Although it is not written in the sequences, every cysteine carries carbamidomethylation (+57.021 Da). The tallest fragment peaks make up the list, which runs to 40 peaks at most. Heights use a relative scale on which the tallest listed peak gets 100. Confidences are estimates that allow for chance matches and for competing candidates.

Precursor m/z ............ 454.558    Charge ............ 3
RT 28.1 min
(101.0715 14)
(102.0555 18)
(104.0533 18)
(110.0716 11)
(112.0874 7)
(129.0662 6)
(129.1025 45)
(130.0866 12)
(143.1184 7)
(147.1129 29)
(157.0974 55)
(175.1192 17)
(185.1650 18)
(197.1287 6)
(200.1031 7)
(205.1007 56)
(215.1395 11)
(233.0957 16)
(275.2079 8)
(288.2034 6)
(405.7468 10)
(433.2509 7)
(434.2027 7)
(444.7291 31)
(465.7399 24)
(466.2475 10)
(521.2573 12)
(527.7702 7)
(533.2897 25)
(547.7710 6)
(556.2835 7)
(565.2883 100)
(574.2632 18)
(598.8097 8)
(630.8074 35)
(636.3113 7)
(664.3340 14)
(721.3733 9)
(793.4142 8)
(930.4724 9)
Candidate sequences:
  TMAQHEELM(+15.99)KK, 99%
Modified residues: oxidation on M9
Molecular formula: C56H96N16O19S2
Bond coverage: 6 of 10
Neutral mass: 1360.652 Da
Order not fixed by the main ion series: A3-Q4, E6-M9
Interpreted peaks: 147.1129 (y1+ +K); 275.2079 (y2+ +K); 793.4142 (y6+); 930.4724 (y7+ +H); 465.7399 (y7++); 565.2883 (y9++ +AQ); 630.8074 (y10++ +M); 233.0957 (b2+ +TM); 129.1025 (y1-H2O+); 130.0866 (y1-NH3+); 521.2573 (y8-NH3++); 533.2897 (y9-CH4SO++); 556.2835 (y9-H2O++); 598.8097 (y10-CH4SO++); 205.1007 (a2+); 200.1031 (int AQ); 101.0715 (immonium Q); 102.0555 (immonium E); 104.0533 (immonium M); 110.0716 (immonium H)

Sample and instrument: The sample analysed here came from Homo sapiens. Conditions of this sample: material: glioblastoma cell line cells. Fragmentation mode: HCD.